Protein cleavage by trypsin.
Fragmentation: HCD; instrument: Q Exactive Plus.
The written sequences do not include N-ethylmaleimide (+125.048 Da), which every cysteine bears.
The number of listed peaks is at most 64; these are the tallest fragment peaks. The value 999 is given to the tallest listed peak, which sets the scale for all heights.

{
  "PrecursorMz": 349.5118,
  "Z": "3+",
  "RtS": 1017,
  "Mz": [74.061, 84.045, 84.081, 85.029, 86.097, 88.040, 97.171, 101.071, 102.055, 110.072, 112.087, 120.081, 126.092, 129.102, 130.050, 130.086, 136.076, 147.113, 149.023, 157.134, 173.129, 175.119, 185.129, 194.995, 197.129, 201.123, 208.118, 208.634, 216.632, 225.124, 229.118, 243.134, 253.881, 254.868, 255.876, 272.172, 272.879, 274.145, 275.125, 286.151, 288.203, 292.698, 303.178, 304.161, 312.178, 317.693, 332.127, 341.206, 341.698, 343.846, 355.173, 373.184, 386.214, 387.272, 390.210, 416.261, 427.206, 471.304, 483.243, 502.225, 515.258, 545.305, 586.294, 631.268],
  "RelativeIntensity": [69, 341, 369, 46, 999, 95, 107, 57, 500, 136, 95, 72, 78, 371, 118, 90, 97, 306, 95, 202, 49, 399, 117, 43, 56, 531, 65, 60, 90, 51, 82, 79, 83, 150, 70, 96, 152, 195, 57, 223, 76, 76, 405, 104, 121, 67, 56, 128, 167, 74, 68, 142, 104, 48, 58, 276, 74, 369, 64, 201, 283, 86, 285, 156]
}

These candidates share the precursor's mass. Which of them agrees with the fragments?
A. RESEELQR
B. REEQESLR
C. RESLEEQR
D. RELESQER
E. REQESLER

A

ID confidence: 99%
Annotation: {"84.045": "immonium E-H2O", "86.097": "immonium L/I", "101.071": "immonium Q", "102.055": "immonium E", "112.087": "immonium R-NH3", "175.119": "y1+", "208.634": "y3++", "286.151": "b2+", "303.178": "y2+", "355.173": "b3-H2O+", "373.184": "b3+", "416.261": "y3+", "502.225": "b4+", "545.305": "y4+", "631.268": "b5+"}